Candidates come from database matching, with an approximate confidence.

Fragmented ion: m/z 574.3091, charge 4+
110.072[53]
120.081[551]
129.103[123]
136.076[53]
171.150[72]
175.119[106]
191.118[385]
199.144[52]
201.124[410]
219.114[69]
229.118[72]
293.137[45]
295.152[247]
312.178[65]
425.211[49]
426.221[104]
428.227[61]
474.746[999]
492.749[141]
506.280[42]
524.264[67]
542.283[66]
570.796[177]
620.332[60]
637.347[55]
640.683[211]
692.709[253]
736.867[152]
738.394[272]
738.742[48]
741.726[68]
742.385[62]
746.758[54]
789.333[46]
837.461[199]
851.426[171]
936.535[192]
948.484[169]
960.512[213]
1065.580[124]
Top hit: AFGVPVRTYTHEVVTLWYR
Estimated probability: 0.99
Competing matches: none found
Mods: none; Share of listed intensity explained: 55%; Backbone bonds with an ion: 10 of 18; Precursor neutral mass: 2293.207 Da; Order not shown by the fragments: G3-V4, P5-H11, W17-Y18
Peak annotations:
120.081,immonium F
201.124,int VT
191.118,a2
738.394,y5
692.709,y17^3
960.512,y15^2
640.683,y15^3
837.461,y6
936.535,y7
1065.580,y8
175.119,y1
171.150,int VV-28
229.118,int EV
219.114,b2
741.726,y18^3
524.264,y3
637.347,y4
110.072,immonium H
136.076,immonium Y
199.144,int VV

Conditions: Sample source (organism): Homo sapiens. The proteins were cleaved with trypsin. Fragmented by HCD.